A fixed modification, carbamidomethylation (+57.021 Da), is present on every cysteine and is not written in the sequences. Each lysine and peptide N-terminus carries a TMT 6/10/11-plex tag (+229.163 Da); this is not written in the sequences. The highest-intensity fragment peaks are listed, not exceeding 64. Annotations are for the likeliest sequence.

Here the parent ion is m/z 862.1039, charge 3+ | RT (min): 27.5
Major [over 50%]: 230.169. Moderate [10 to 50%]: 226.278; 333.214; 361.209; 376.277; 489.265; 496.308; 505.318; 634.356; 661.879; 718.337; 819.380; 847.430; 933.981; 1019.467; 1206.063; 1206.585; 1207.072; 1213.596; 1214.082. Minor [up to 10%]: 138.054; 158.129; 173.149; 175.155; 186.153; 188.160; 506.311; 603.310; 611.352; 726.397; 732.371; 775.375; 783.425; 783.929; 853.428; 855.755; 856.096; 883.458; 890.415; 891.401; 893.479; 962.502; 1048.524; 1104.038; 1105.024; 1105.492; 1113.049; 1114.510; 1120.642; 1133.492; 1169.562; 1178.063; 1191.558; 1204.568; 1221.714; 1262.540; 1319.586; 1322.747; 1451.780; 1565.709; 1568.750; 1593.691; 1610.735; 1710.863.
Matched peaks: tag ion = 230.169, a1 = 333.214, b1 = 361.209, y1 = 376.277, b2 = 489.265, y4²⁺ = 496.308, y2 = 505.318, b3 = 603.310, y6²⁺ = 611.352, y3 = 634.356, y7²⁺ = 661.879, b4 = 718.337, y8²⁺ = 726.397, y9²⁺ = 783.425, y9²⁺ iso1 = 783.929, b5 = 819.380, parent-H2O³⁺ = 856.096, y11²⁺ = 883.458, b6 = 890.415, y12²⁺ = 933.981, b7 = 1019.467, y14²⁺ = 1048.524, y15-NH3²⁺ = 1104.038, b15²⁺ = 1105.024, y5 = 1120.642, b8 = 1133.492, y6 = 1221.714, b9 = 1262.540, y7 = 1322.747, y8 = 1451.780, b12 = 1593.691
Possible sequences:
1) MQNDTAENETTEKEEK | 0.99
PTMs: only the fixed ones; Formula: C98[13C]12H181N24[15N]3O41S; Precursor mass error: -1.7 ppm; Share of listed intensity explained: 62%; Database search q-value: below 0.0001; Protein match: Caldesmon (CALD1, Q05682); Protein positions: 137-152; Observed mass: 2583.290 Da; Order taken from the database: none

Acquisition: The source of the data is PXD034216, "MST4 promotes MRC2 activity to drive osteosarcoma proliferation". Sample source (organism): Homo sapiens. Conditions of this sample: strain: SaOS-2; material: osteosarcoma cells; tmt mix: MST4 overexpression and empty vector control, three replicates each. Cleavage enzyme: trypsin. Instrument: Orbitrap Fusion; fragmentation: HCD.